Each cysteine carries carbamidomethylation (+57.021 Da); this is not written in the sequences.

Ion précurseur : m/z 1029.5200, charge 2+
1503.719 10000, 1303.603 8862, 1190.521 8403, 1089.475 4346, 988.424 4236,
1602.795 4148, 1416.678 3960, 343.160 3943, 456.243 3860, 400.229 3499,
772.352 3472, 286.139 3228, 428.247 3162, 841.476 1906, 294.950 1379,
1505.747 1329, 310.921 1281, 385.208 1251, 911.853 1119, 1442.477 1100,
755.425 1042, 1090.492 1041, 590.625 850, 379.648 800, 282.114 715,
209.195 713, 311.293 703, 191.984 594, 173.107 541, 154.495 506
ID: (ac)-KDGLVSLLTTSEGADEPQR
Probability: 70%
Not ruled out: K(ac)DGLVSLLTTSEGADEPQR (25%)
The site of the modification is ambiguous.
Organism: Homo sapiens; Measured neutral mass: 2057.025 Da
Assignments (best match):
- 286.139: b2
- 343.160: b3
- 385.208: int. DGLV
- 400.229: y3
- 428.247: a4
- 456.243: b4
- 755.425: b7
- 772.352: y7
- 988.424: y9
- 1089.475: y10
- 1190.521: y11
- 1303.603: y12
- 1416.678: y13
- 1503.719: y14
- 1602.795: y15

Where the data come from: The sample was obtained from Homo sapiens. Sample details: run type: fraction series; strain: Jurkat; material: cell lysate; extract: ubiquitinated peptides (COFRADIC enrichment); method: Q Exactive. Digestion protease: trypsin. Fragmentation | HCD.